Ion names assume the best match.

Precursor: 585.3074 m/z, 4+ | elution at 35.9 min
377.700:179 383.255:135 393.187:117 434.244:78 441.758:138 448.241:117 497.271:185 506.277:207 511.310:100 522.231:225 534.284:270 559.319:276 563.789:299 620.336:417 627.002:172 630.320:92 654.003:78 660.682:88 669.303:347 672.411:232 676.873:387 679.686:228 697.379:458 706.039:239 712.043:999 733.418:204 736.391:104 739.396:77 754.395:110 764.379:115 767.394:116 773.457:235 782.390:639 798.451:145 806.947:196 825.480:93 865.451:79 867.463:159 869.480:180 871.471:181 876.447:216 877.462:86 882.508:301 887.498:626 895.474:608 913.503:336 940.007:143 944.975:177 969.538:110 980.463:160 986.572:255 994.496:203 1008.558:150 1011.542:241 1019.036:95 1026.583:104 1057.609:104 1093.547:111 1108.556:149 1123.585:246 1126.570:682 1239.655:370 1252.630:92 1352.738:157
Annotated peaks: {"511.310": "y4", "697.379": "y5 +W", "825.480": "y6 +K", "882.508": "y7 +G", "441.758": "y7(2+)", "1011.542": "y8 +E", "506.277": "y8(2+)", "1126.570": "y9 +D", "563.789": "y9(2+)", "1239.655": "y10 +L", "620.336": "y10(2+)", "1352.738": "y11 +L", "676.873": "y11(2+)", "733.418": "y12(2+) +L", "806.947": "y13(2+) +F", "871.471": "y14(2+) +E", "940.007": "y15(2+) +H", "627.002": "y15(3+)", "660.682": "y16(3+) +T", "1019.036": "y17(2+) +G", "679.686": "y17(3+)", "712.043": "y18(3+) +P", "534.284": "y18(4+)", "497.271": "y8-H2O(2+)", "1108.556": "y9-H2O", "798.451": "y13-NH3(2+)", "393.187": "internal-PGTH", "522.231": "internal-PGTHE", "669.303": "internal-PGTHEF"}
Rank 1: GFPGTHEFLLLDEGKWQHVK
How sure: confident, 99%
Modifications: none
Precursor mass error: +4.2 ppm
Matched intensity: 53%
Backbone bonds with an ion: 15 of 19
Precursor neutral mass: 2337.200 Da
Stretches of unproven order: G1-F2, Q17-K20

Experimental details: Origin (species): Arabidopsis thaliana. The sample: strain: Col-0; time: 2.5 weeks growth; medium: soil, 16 hour photoperiod. Enzyme used for proteolysis: trypsin. MS/MS acquired on Q Exactive.